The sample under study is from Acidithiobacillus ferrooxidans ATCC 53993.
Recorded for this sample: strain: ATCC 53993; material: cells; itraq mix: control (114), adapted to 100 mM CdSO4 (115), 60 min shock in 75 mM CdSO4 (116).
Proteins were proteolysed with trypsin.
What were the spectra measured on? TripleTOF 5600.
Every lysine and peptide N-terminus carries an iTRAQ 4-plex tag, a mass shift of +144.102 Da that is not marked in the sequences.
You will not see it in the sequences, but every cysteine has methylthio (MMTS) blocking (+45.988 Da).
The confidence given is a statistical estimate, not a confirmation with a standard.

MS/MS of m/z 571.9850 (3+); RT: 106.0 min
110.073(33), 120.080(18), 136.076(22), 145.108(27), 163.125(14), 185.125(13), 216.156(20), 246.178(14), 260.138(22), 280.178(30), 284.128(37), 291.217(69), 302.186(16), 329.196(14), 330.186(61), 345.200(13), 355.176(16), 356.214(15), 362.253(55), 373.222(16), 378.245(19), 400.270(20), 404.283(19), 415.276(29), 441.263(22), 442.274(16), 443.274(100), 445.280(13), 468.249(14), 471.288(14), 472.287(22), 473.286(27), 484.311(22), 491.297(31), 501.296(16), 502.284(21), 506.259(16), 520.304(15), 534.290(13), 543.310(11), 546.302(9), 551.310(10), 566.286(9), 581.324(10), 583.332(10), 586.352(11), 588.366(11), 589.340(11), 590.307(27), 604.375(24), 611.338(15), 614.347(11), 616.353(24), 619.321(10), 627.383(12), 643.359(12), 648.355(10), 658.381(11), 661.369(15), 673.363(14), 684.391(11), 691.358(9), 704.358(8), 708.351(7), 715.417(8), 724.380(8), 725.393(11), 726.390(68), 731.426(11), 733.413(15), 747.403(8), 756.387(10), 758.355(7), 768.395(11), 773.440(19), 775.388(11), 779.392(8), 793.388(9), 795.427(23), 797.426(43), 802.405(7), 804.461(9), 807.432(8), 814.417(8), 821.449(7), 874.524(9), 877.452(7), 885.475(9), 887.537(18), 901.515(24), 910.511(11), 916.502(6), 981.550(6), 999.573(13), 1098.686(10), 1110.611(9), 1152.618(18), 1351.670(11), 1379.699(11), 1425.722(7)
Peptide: GQIPADALAEIEAK [99%]
Share of listed intensity explained: 36% | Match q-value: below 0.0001 | Precursor neutral mass: 1712.933 Da | Stretches of unproven order: G1-Q2, P4-D6
What each peak is:
  145.108 intact tag
  291.217 y1+
  330.186 b2+
  362.253 y2+
  415.276 a3+
  443.274 b3+
  468.249 PADAL internal
  473.286 y3-H2O+
  491.297 y3+
  543.310 y9-H2O++
  604.375 y4+
  684.391 y12-NH3++
  715.417 y5-H2O+
  726.390 b6+
  733.413 y5+
  797.426 b7+
  804.461 y6+
  910.511 b8+
  981.550 b9+
  1110.611 b10+